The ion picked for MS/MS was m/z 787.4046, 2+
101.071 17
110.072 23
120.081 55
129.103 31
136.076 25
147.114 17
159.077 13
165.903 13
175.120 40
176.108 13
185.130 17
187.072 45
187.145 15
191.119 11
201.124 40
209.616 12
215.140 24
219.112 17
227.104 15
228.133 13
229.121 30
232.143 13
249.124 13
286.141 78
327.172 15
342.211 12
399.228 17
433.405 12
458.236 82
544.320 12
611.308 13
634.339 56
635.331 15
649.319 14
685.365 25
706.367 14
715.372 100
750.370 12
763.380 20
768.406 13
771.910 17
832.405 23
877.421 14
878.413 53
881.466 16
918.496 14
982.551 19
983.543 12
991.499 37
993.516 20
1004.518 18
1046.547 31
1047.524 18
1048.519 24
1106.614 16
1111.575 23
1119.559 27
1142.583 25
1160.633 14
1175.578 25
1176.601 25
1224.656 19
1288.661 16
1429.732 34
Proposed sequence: DAVIETLM(ox)NLPEGR (confidence 0.99)
Elemental formula: C66H112N18O24S; Calculated mass: 1572.7818 Da; Error: +8.2 ppm; Matched intensity: 30%; Backbone bonds with an ion: 9 of 13; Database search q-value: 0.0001; Source protein: Leucine--tRNA ligase, mitochondrial (NAM2, P11325); Precursor neutral mass: 1572.795 Da; Order not shown by the fragments: D1-A2, T6-L7, N9-L10, P11-E12
Identified fragments: 458.236 is y4 | 286.141 is b3 | 187.072 is b2 | 175.120 is y1 | 1046.547 is y9 | 685.365 is y6 | 1175.578 is y10 | 1111.575 is y10-CH4SO | 832.405 is y7 | 1224.656 is y11-CH4SO | 399.228 is b4 | 1288.661 is y11 | 768.406 is y7-CH4SO | 159.077 is a2 | 611.308 is b6-H2O | 232.143 is y2

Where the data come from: Sample source (organism): Saccharomyces cerevisiae. Experimental condition: material: mitochondria; genotype: fmp40 deletion; method: Orbitrap Exploris 480, DDA positive mode. The proteins were cleaved with trypsin. Peptide fragmentation: HCD.